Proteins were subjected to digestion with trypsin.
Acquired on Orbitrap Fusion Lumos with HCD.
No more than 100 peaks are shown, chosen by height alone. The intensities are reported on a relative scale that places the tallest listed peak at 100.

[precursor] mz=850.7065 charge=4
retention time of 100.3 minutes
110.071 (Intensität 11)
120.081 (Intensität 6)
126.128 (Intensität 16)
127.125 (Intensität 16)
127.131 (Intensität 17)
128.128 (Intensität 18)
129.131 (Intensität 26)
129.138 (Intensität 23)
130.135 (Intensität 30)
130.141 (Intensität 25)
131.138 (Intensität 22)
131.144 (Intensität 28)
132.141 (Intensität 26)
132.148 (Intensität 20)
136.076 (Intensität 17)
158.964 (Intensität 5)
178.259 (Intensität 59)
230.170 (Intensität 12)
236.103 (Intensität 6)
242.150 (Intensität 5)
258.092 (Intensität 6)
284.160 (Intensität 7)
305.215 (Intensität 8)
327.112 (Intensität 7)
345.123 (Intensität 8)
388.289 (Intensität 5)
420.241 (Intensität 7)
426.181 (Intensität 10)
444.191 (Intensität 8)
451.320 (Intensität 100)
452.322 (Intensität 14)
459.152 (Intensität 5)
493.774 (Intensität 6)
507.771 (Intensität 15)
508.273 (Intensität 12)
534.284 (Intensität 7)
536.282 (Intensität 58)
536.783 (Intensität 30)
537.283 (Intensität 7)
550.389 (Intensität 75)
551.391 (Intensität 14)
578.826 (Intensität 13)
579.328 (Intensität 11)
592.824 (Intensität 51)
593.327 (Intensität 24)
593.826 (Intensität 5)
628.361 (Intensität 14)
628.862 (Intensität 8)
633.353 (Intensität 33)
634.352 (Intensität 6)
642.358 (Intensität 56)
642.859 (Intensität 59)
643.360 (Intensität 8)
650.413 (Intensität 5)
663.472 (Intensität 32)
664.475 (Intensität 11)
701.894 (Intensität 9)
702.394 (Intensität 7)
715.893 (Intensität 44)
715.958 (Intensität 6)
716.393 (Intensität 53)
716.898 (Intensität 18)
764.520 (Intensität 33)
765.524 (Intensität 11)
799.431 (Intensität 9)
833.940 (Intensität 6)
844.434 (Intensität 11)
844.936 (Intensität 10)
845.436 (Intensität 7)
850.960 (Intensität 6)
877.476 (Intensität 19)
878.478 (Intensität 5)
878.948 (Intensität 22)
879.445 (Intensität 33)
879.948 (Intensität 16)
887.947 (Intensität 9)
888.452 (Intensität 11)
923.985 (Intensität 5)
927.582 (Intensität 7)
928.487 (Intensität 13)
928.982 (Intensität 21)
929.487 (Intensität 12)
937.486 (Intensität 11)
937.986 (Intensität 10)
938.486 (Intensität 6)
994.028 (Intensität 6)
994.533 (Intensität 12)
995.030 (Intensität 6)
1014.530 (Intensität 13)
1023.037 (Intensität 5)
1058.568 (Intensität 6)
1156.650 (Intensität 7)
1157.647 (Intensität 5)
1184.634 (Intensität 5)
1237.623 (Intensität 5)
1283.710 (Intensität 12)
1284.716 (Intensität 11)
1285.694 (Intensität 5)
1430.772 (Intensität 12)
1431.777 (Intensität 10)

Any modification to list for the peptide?
Yes - a TMTpro tag on the N-terminus, carbamidomethylation on C12 and a TMTpro tag on K25.

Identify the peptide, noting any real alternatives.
{"[TMTpro]-DNVPFHGLVFPC[Carbamidomethyl]SVLGAEDNYTLVK[TMTpro]": 0.99}

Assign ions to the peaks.
y1 +K[TMTpro] at 451.320, y2 +V at 550.389, y3 +L at 663.472, y4 +T at 764.520, y5 +Y at 927.582, y7 +DN at 1156.650, y7++ at 578.826, y8 +E at 1285.694, b1 +[TMTpro]-D at 420.241, b2 +N at 534.284, b3 +V at 633.353, b5 +PF at 877.476, b6 +H at 1014.530, b6++ at 507.771, b7++ +G at 536.282, b8 +L at 1184.634, b8++ at 592.824, b9 +V at 1283.710, b9++ at 642.358, b10 +F at 1430.772, b10++ at 715.893, b12++ +PC[Carbamidomethyl] at 844.434, b13++ +S at 887.947, b14++ +V at 937.486, b15++ +L at 994.028, b13-H2O++ at 878.948, b14-H2O++ at 928.487, internal LGA at 242.150, internal PC[Carbamidomethyl] at 258.092, internal PC[Carbamidomethyl]S-H2O at 327.112, internal PC[Carbamidomethyl]S at 345.123, internal PC[Carbamidomethyl]SV at 444.191, H immonium at 110.071, F immonium at 120.081, Y immonium at 136.076, whole tag at 305.215, reporter ion at 126.128, reporter ion at 127.125, reporter ion at 127.131, reporter ion at 128.128, reporter ion at 129.131, reporter ion at 129.138, reporter ion at 130.135, reporter ion at 130.141, reporter ion at 131.138, reporter ion at 131.144, reporter ion at 132.141, reporter ion at 132.148, y1 13C at 452.322, b6++ 13C at 508.273, b7++ 13C at 536.783, b7++ 13C2 at 537.283, y2 13C at 551.391, y7++ 13C at 579.328, b8++ 13C at 593.327, b8++ 13C2 at 593.826, b3 13C at 634.352, b9++ 13C at 642.859, b9++ 13C2 at 643.360, y3 13C at 664.475, b10++ 13C at 716.393, b10++ 13C2 at 716.898, y4 13C at 765.524, b12++ 13C at 844.936, b12++ 13C2 at 845.436, b5 13C at 878.478, b13-H2O++ 13C at 879.445, b13-H2O++ 13C2 at 879.948, b13++ 13C at 888.452, b14-H2O++ 13C at 928.982, b14-H2O++ 13C2 at 929.487, b14++ 13C at 937.986, b14++ 13C2 at 938.486, b15++ 13C at 994.533, b15++ 13C2 at 995.030, y7 13C at 1157.647, b9 13C at 1284.716, b10 13C at 1431.777

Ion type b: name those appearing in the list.
b1, b2, b3, b5, b6, b7, b8, b9, b10, b12, b13, b14 and b15.